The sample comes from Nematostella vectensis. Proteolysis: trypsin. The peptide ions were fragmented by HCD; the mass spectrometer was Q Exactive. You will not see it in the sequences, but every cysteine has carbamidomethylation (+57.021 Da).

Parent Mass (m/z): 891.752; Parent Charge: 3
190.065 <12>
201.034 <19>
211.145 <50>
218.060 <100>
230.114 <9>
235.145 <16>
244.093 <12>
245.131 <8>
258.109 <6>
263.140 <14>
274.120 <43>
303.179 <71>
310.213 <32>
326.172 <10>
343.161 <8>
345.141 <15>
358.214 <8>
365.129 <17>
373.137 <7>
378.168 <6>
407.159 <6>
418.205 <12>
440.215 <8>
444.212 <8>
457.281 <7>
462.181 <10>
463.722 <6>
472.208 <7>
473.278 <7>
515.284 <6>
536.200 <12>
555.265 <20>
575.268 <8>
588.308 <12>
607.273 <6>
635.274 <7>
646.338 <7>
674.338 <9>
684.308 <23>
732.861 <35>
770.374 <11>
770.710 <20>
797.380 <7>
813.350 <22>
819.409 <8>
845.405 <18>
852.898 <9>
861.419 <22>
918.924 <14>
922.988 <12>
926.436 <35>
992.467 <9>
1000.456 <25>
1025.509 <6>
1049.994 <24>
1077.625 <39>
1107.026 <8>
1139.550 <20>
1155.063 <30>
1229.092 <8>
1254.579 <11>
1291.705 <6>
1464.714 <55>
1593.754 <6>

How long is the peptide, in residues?
Residues: 22.

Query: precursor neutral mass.
Neutral mass = 3 × (m/z − 1.00728) = 2672.234 Da.

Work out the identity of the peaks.
190.065	a2
211.145	internal-PI
218.060	b2
230.114	internal-QE-CO
235.145	internal-VY-CO
244.093	internal-DQ
245.131	internal-FP
258.109	internal-QE
263.140	internal-VY
303.179	y2
310.213	internal-PIV
326.172	internal-PLD
343.161	internal-LDN
358.214	internal-FPI
365.129	b3
373.137	internal-DQE
378.168	internal-VYD
407.159	internal-YDQ
418.205	y3
440.215	internal-PLDN
457.281	internal-FPIV
462.181	b4
463.722	y7^2+
473.278	internal-PIVY
536.200	internal-YDQE
555.265	y4
575.268	b5
588.308	internal-PIVYD
646.338	a6
674.338	b6
684.308	y5
732.861	y12^2+
770.374	y19^3+
770.710	y19^3+ isotope
797.380	y13^2+
813.350	y6
852.898	y14-NH3^2+
861.419	y14^2+
918.924	y15^2+
926.436	y7
1000.456	y16^2+
1025.509	y8
1049.994	y17^2+
1139.550	y9
1155.063	y19^2+
1254.579	y10
1464.714	y12
1593.754	y13

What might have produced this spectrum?
GCFPIVYDQEPLDNVLEEHDQR (confidence 0.99)